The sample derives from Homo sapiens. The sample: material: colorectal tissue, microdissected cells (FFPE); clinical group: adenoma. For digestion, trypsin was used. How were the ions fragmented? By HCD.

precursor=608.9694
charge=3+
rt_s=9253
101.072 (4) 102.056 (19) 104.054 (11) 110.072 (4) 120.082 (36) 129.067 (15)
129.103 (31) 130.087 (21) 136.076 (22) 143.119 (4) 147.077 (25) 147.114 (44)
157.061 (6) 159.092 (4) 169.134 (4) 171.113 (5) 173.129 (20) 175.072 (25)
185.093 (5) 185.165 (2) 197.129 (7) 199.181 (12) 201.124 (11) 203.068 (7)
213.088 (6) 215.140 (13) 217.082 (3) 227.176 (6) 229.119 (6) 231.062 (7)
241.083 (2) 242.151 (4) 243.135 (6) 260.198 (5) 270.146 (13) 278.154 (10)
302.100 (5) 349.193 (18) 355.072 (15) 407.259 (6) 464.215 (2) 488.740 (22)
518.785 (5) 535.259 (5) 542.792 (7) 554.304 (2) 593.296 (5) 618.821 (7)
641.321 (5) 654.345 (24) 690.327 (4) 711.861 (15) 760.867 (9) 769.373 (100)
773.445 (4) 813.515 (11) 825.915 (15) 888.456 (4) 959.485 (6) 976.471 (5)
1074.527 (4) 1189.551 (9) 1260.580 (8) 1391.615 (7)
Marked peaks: 769.373 [y14 2+] | 147.114 [y1] | 120.082 [F immonium] | 129.103 [y1-H2O] | 147.077 [a2] | 175.072 [b2] | 654.345 [y12 2+] | 130.087 [y1-NH3] | 173.129 [internal-SI-CO] | 102.056 [E immonium] | 349.193 [y3] | 825.915 [y15 2+] | 711.861 [y13 2+] | 270.146 [b3-H2O] | 104.054 [M immonium] | 201.124 [internal-SI] | 278.154 [y2] | 760.867 [y14-NH3 2+] | 203.068 [internal-N[+0.9840]D-CO] | 231.062 [internal-N[+0.9840]D] | 618.821 [y11 2+] | 157.061 [b2-H2O] | 229.119 [internal-IN[+0.9840]] | 302.100 [internal-N[+0.9840]DA] | 535.259 [y5] | 518.785 [y9 2+] | 171.113 [internal-VA] | 143.119 [internal-VA-CO] | 464.215 [y4]
Best match: SSIN[+0.9840]DAAEFRVVADAMK, probability 0.99
Modified residues: deamidation on N4
Formula: C77H125N21O28S
Precursor mass error: +7.7 ppm
From protein: Unconventional myosin-Id (MYO1D, O94832)
Taxon: Homo sapiens
Observed mass: 1823.886 Da